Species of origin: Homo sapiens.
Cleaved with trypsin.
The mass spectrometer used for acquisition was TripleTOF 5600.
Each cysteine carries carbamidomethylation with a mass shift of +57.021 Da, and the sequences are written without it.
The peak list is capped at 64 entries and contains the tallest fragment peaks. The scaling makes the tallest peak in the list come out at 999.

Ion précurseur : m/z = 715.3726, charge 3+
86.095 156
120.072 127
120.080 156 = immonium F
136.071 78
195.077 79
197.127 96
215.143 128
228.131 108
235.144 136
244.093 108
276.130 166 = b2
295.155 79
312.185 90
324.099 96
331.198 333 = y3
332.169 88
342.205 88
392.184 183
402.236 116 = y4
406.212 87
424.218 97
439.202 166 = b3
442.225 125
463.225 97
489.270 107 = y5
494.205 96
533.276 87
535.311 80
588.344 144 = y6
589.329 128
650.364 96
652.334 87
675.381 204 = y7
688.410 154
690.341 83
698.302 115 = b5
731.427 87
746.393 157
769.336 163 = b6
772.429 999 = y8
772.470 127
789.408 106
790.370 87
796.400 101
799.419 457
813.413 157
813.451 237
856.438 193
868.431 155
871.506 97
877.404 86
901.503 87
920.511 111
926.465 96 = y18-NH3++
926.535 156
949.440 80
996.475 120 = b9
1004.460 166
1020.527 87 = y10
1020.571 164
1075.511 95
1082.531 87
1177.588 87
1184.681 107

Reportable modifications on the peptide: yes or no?
No reportable modification.

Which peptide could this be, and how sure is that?
FQYCVAVGAQTFPSVSAPSK (0.90)